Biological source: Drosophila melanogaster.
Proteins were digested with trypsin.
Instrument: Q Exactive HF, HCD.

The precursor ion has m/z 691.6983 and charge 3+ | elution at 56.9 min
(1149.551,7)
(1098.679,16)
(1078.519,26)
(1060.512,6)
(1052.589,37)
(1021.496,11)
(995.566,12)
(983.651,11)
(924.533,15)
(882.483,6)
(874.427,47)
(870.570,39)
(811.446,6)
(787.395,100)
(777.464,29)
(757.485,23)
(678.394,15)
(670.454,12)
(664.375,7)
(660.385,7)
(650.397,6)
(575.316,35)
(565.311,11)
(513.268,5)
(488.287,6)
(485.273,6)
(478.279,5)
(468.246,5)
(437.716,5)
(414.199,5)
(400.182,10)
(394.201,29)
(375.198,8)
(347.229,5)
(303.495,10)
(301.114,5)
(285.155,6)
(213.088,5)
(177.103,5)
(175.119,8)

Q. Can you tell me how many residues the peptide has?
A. It contains 20 residues.

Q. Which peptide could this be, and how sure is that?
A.
- IGAVHSIVFAGFSPDSLAER, 0.99

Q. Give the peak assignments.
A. 175.119 (y1) | 375.198 (y3) | 488.287 (y4) | 575.316 (y5) | 787.395 (y7) | 394.201 (y7^2) | 874.427 (y8) | 437.716 (y8^2) | 1021.496 (y9) | 1078.519 (y10) | 1149.551 (y11) | 478.279 (b5) | 565.311 (b6) | 678.394 (b7) | 777.464 (b8) | 924.533 (b9) | 995.566 (b10) | 1052.589 (b11) | 1060.512 (y10-H2O) | 660.385 (b7-H2O) | 650.397 (a7) | 213.088 (internal PD)

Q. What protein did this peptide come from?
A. Acetyl-coenzyme A synthetase (AcCoAS, Q9VP61), residues 163 to 182.

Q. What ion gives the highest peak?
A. For m/z 787.395, the assignment is y7: the last 7 residues (PDSLAER), charge 1+.

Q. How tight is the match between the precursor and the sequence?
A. The calculated m/z is 691.6970, so the error is +1.9 ppm.